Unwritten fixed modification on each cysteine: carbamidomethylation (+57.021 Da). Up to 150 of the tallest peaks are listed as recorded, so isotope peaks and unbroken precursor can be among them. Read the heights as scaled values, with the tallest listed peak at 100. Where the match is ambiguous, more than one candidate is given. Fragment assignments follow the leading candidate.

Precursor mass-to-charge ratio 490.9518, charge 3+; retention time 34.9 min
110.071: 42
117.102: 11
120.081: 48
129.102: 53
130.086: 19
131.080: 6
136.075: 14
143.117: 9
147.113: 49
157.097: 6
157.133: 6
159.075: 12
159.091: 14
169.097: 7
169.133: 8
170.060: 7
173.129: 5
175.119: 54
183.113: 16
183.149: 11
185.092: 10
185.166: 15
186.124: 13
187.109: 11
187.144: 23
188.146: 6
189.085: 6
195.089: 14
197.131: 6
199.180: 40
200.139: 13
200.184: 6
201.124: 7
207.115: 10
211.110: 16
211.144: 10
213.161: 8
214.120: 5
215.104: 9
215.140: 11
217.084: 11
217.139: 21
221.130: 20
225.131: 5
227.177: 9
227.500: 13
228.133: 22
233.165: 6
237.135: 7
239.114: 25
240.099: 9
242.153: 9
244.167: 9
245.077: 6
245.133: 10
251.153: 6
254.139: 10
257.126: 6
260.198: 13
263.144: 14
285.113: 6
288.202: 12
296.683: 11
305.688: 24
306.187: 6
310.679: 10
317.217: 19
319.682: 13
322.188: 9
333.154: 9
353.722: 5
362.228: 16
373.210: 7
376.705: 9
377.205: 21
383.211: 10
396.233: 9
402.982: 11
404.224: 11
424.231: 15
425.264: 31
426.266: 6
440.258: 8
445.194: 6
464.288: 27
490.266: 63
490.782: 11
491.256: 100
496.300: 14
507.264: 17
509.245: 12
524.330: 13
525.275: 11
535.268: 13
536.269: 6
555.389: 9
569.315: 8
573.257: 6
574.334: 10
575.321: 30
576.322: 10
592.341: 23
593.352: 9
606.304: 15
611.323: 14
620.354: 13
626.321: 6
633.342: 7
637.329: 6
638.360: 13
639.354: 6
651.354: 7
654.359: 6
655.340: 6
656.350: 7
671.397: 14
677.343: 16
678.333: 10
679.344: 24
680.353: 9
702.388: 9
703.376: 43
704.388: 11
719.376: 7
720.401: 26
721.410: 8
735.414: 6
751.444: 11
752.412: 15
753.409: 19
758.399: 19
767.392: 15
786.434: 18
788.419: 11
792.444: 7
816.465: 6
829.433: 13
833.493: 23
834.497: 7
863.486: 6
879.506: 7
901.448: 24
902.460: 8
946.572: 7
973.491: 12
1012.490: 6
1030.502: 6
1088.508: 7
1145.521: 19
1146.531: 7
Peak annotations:
129.102 → y(1)-H2O
147.113 → y(1)
120.081 → imm(F)
703.376 → y(6)-NH3
110.071 → imm(H)
575.321 → y(5)-NH3
464.288 → y(4)
720.401 → y(6)
592.341 → y(5)
833.493 → y(7)
317.217 → y(3)
130.086 → y(1)-NH3
507.264 → b(5)-H2O
424.231 → b(4)
263.144 → b(5)++
638.360 → b(6)
620.354 → b(6)-H2O
186.124 → b(2)
319.682 → b(6)++
260.198 → y(2)
751.444 → b(7)
525.275 → b(5)
296.683 → y(5)++
310.679 → b(6)-H2O++
576.322 → y(5)-NH3 isotope
254.139 → b(5)-H2O++
333.154 → internal-QFG
396.233 → a(4)
440.258 → b(8)++
569.315 → b(10)-NH3++
721.410 → y(6) isotope
169.097 → b(2)-NH3
879.506 → b(8)
946.572 → y(8)
834.497 → y(7) isotope
816.465 → y(7)-NH3
654.359 → b(12)-NH3++
Peptide call: GKTHTLLQQFGLK (almost certain)
Modified residues: none; Calculated monoisotopic mass: 1469.8354 Da; Error: -1.3 ppm; Explained intensity: 31%; Bonds covered: 10 of 12; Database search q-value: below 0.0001; Protein: Alpha-2-macroglobulin like 1 (A2ML1, F1MB32); Location: 62-74; Protein's organism: Bos taurus; Observed mass: 1469.834 Da

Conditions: The origin of the sample is Bos taurus. The sample: strain: Holstein; material: rumen epithelium. Proteolysis was carried out with trypsin. Acquisition details: instrument Q Exactive HF, fragmentation HCD.